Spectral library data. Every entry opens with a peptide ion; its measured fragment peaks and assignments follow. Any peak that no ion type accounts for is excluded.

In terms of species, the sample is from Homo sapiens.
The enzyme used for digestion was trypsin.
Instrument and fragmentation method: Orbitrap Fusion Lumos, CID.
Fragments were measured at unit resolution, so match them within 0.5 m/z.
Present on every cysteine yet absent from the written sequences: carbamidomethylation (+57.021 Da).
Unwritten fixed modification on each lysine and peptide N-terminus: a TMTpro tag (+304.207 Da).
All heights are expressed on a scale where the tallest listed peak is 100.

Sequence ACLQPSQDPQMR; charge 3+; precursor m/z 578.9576
325.4|31 b3^2
470.9|10 y8-18^2
480.1|100 y8^2
531.3|5 y4
536.4|28 b7-18^2 or b2
543.9|5 y9^2
573.2|46 prec-18^3
646.3|3 y5
649.4|4 b3
777.4|45 b4
778.4|16 b4 13C
958.5|43 y8
959.5|19 y8 13C
Match probability: 0.99

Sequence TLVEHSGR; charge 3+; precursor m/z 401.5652
219.9|8 y4-18^2
228.8|42 y4^2
232.3|10 y2
284.3|28 y5-18^2
293.3|15 y5^2
309.8|6 b3^2
319.3|41 y3
342.8|23 y6^2
395.7|100 prec-18^3
406.4|6 b1
442.8|30 b5^2
456.3|56 y4
457.2|9 y4 13C
486.3|16 b6^2
514.8|11 b7^2
519.4|78 b2
520.5|6 b2 13C
567.3|7 y5-18
585.4|57 y5
618.5|41 b3
747.4|26 b4
Match probability: 0.99